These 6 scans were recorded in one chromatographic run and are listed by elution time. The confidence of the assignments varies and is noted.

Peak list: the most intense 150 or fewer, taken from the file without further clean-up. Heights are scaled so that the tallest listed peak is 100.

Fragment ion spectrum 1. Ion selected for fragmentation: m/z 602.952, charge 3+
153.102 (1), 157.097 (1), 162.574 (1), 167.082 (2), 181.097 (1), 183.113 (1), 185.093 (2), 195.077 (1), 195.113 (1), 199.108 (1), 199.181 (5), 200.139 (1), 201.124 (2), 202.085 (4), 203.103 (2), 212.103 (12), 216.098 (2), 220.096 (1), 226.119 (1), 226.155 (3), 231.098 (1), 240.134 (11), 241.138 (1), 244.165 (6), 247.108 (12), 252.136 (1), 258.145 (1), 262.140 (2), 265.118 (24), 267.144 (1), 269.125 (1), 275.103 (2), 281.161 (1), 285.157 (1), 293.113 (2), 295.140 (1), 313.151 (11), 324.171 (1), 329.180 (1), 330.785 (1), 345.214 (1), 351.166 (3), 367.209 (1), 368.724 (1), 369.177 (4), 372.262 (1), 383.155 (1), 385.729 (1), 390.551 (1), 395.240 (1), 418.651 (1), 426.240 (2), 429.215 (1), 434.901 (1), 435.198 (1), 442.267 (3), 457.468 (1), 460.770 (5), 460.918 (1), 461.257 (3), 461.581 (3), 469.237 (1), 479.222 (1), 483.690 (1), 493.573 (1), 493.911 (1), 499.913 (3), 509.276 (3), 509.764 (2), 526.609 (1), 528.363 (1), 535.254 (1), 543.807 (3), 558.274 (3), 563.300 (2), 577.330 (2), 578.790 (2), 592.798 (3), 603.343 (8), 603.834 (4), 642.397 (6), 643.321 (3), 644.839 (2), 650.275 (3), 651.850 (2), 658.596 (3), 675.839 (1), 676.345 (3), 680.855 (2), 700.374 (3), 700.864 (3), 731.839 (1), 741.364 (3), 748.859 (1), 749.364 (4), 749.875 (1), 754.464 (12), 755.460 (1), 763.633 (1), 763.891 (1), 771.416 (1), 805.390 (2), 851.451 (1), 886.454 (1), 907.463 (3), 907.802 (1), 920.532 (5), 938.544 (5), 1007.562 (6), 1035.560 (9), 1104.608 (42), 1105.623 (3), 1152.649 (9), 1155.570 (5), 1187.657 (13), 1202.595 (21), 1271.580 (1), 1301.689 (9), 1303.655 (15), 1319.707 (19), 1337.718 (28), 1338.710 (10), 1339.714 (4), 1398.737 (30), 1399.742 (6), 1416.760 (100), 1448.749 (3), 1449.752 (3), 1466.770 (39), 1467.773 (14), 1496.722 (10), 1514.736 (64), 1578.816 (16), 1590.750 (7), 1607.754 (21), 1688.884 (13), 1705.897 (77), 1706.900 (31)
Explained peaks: 244.165 [y2+ +PK], 372.262 [y3+ +K], 528.363 [y4+ +R], 754.464 [y6+ +PE], 509.764 [y8++ +PS[Phospho]], 1202.595 [y10+ +PS], 1303.655 [y11+ +T], 1514.736 [y13+ +PN], 293.113 [b2+ +EY], 226.155 [y2-H2O+], 368.724 [y6-H2O++], 920.532 [y8-H3PO4+], 460.770 [y8-H3PO4++], 1007.562 [y9-H3PO4+], 1104.608 [y10-H3PO4+], 592.798 [y10-H2O++], 643.321 [y11-H2O++], 1319.707 [y12-H3PO4+], 1416.760 [y13-H3PO4+], 1496.722 [y13-H2O+], 748.859 [y13-H2O++], 749.364 [y13-NH3++], 275.103 [b2-H2O+], 265.118 [a2+], 157.097 [int PS-CO], 167.082 [int PS-H2O], 181.097 [int TP-H2O], 185.093 [int PS], 199.108 [int TP], 212.103 [int PN], 216.098 [int NT], 295.140 [int PNT-H2O], 313.151 [int PNT]
Peptide: EYPNTPSPS[Phospho]PERKPK
P(correct): 85%
Alternative assignments: EYPNTPS[Phospho]PSPERKPK 15%
Backbone bonds with an ion: 8 of 14
Observed mass: 1805.834 Da
Residues whose order the peaks leave open: E1-Y2, P3-N4, P6-S7, P8-S9, P10-E11, P14-K15

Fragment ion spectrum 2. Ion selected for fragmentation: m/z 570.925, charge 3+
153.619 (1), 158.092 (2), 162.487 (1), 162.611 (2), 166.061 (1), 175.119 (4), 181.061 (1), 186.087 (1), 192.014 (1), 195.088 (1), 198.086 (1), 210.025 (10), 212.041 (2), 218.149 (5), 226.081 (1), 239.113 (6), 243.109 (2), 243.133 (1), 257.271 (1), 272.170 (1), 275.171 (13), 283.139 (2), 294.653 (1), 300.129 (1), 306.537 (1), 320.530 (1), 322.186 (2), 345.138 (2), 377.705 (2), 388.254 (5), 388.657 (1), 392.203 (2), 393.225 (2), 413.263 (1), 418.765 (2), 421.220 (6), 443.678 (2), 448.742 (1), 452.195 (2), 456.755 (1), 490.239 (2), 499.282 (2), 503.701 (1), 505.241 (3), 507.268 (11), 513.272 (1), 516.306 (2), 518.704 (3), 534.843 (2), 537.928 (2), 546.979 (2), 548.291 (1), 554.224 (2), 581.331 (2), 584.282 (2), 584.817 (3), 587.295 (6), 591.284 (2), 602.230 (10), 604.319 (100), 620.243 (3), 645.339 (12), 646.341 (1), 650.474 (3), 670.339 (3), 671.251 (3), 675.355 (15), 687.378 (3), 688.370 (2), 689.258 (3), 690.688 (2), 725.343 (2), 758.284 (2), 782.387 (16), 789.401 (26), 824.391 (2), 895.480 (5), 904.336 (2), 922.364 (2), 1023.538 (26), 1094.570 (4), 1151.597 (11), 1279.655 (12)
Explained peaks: 175.119 [y1+ +R], 322.186 [y2+ +F], 393.225 [y3+ +A], 507.268 [y4+ +N], 604.319 [y5+ +P], 675.355 [y6+ +A], 789.401 [y7+ +N], 239.113 [b2+ +TH], 620.243 [b5+ +S[Phospho]LT], 922.364 [b8+ +SSQ], 518.704 [b9++ +N], 554.224 [b10++ +A], 158.092 [y1-NH3+], 490.239 [y4-NH3+], 587.295 [y5-NH3+], 421.220 [b4-H3PO4+], 602.230 [b5-H2O+], 689.258 [b6-H2O+], 345.138 [b6-H2O++], 388.657 [b7-H2O++], 824.391 [b8-H3PO4+], 505.241 [b10-H3PO4++], 186.087 [int NA], 243.109 [int QN], 283.139 [int NAP]
Peptide: THS[Phospho]LTSSQNAPNAFR
P(correct): 90%
Alternative assignments: THSLT[Phospho]SSQNAPNAFR 5%
Backbone bonds with an ion: 9 of 14
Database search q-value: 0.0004
Observed mass: 1709.753 Da
Residues whose order the peaks leave open: T1-H2, S3-T5, S6-Q8

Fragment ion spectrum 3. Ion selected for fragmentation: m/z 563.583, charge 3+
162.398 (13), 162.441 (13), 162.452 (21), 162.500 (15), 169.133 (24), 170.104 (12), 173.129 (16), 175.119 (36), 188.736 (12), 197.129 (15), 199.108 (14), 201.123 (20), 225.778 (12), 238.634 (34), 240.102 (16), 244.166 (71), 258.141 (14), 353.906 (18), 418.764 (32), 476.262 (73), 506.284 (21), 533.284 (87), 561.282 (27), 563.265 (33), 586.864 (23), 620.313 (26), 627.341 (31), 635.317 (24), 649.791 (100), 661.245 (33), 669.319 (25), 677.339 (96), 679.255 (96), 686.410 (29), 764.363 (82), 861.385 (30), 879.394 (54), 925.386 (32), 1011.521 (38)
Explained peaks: 175.119 [y1+ +R], 476.262 [y4+ +PFG], 238.634 [y4++], 533.284 [y5+ +G], 620.313 [y6+ +S], 677.339 [y7+ +G], 764.363 [y8+ +S], 879.394 [y9+ +D], 925.386 [b8+], 861.385 [y9-H2O+], 679.255 [b6-H2O+], 173.129 [int SL-CO], 201.123 [int SL]
Peptide: RAS[Phospho]QSSLDSGSGPFGR
P(correct): 45%
Alternative assignments: RASQS[Phospho]SLDSGSGPFGR 25%; RASQSS[Phospho]LDSGSGPFGR 15%
Observed mass: 1687.727 Da

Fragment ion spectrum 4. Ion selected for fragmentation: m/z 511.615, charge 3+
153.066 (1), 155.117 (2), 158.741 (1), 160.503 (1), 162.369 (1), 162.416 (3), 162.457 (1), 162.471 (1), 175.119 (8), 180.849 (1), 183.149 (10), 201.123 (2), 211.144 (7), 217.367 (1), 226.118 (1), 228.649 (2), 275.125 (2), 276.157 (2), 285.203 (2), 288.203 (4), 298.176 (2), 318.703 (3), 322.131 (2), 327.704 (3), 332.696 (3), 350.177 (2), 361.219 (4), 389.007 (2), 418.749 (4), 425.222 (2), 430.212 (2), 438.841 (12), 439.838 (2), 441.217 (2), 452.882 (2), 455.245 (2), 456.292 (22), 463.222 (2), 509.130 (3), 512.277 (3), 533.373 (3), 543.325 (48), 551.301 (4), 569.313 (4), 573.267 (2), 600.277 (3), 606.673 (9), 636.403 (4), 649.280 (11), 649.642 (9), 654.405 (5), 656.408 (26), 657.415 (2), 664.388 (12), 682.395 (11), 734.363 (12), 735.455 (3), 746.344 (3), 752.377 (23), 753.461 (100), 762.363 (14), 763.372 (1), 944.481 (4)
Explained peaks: 175.119 [y1+ +R], 456.292 [y4+ +PLA], 228.649 [y4++], 543.325 [y5+ +S], 656.408 [y6+ +L], 753.461 [y7+ +P], 361.219 [y11+++], 285.203 [b2+ +RK], 735.455 [y7-H2O+], 569.313 [b6-H3PO4+], 649.280 [b6-H2O+], 682.395 [b7-H3PO4+], 762.363 [b7-H2O+], 430.212 [b8-H2O++], 183.149 [int IP-CO], 201.123 [int SI], 211.144 [int IP], 298.176 [int SIP], 657.415 [y6+ isotope], 763.372 [b7-H2O+ isotope]
Peptide: RKS[Phospho]AGSIPLSPLAR
P(correct): 85%
Alternative assignments: RKSAGS[Phospho]IPLSPLAR 10%
Backbone bonds with an ion: 7 of 13
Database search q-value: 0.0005
Observed mass: 1531.823 Da
Residues whose order the peaks leave open: R1-K2, A4-I7, P11-A13

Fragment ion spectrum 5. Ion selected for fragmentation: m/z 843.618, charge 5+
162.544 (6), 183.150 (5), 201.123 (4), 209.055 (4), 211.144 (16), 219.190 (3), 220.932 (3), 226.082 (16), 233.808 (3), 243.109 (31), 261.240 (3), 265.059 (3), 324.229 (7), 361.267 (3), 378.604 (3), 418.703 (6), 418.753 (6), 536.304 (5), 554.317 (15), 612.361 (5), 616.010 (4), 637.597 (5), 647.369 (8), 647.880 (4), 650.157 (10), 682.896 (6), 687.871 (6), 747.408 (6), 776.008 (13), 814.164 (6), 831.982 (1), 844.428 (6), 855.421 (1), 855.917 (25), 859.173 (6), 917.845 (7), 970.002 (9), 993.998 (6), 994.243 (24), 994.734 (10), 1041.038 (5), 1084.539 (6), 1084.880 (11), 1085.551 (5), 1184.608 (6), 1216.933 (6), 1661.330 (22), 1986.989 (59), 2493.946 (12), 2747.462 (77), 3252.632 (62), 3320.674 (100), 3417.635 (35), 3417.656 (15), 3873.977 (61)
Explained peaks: 647.369 [y12++], 682.896 [y13++ +A], 747.408 [y14++ +E], 1041.038 [y19++], 2747.462 [y25+], 1661.330 [y29++], 1216.933 [y32+++ +TEP], 243.109 [b2+ +NQ], 3320.674 [y30-H3PO4+], 3873.977 [y35-H3PO4+], 226.082 [b2-NH3+], 183.150 [int PL-CO], 211.144 [int PL], 265.059 [int PS[Phospho]], 324.229 [int PLI], 554.317 [int PLITE]
Peptide: NQPLITEPS[Phospho]YEDPALEKKETEVEEAAAIIAQRPSNPR
P(correct): 85%
Backbone bonds with an ion: 8 of 36
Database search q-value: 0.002
Observed mass: 4213.054 Da
Residues whose order the peaks leave open: N1-Q2, P3-I5, T6-P8, S9-D12, P13-K18, E19-E23, A26-R37

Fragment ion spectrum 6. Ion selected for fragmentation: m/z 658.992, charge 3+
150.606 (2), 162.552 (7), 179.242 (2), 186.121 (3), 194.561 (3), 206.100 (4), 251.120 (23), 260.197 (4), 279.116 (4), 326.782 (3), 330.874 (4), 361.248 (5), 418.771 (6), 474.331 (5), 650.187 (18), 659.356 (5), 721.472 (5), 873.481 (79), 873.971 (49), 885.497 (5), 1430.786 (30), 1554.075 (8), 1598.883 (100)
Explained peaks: 260.197 [y2+ +LK], 361.248 [y3+ +T], 474.331 [y4+ +L], 279.116 [b2+ +MF], 885.497 [y8-H3PO4+], 1598.883 [y14-H3PO4+], 873.481 [y15-H3PO4++], 251.120 [a2+]
Peptide: MFSVLREES[Phospho]ENVLTLK
P(correct): 50%
Alternative assignments: MFS[Phospho]VLREESENVLTLK 40%
Observed mass: 1973.954 Da

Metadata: Origin (species): Carassius carassius. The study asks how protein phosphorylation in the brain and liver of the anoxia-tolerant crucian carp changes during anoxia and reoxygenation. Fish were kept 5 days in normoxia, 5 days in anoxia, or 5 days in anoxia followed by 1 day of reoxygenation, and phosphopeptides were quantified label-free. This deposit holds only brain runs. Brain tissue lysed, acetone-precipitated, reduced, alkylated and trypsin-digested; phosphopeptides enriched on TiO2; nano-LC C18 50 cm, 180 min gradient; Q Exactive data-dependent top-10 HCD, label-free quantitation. The sample: material: brain; extract: phosphopeptides (TiO2 enrichment). Enzyme used for proteolysis: trypsin. The instrument used was Q Exactive.